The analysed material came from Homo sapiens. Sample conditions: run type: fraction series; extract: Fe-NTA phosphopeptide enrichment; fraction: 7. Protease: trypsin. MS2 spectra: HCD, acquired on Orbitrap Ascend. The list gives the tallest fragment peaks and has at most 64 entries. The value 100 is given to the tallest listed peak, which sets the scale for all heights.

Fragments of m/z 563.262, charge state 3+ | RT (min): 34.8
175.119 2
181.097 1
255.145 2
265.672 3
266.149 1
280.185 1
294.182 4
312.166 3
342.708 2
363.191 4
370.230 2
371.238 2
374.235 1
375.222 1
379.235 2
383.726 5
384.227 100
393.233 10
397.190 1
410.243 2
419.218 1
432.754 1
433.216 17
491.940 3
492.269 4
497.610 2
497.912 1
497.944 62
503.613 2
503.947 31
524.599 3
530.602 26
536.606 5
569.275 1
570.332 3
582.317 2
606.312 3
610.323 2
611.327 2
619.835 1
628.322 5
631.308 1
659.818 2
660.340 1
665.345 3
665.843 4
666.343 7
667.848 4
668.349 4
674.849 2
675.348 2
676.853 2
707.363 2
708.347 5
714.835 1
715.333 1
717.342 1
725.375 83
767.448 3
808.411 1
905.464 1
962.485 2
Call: (tmtpro)-S(ph)RGPT(ph)PPAMGPR
ID confidence: 99%
Mods: a TMTpro tag on the N-terminus, phosphorylation on S1 and phosphorylation on T5; Share of listed intensity explained: 36%; Bonds covered: 3 of 11; Protein: MAP7 domain-containing protein 1 (MAP7D1, Q3KQU3); Precursor neutral mass: 1686.764 Da
Annotation: y1 at 175.119; y2-NH3 at 255.145; b2-H3PO4(2+) at 265.672; int(PPA) at 266.149; b3-H3PO4(2+) at 294.182; y3-NH3 at 312.166; b4-H3PO4(2+) at 342.708; y7(2+) at 363.191; int(PPAM) at 397.190; b5-H3PO4(2+) at 433.216; precursor-H3PO4(3+) at 530.602; b2 at 628.322; b9-H3PO4(2+) at 631.308; b10-H3PO4(2+) at 659.818; y7-NH3 at 708.347; y7 at 725.375; y8-H3PO4 at 808.411; y9-H3PO4 at 905.464; b6-H3PO4 at 962.485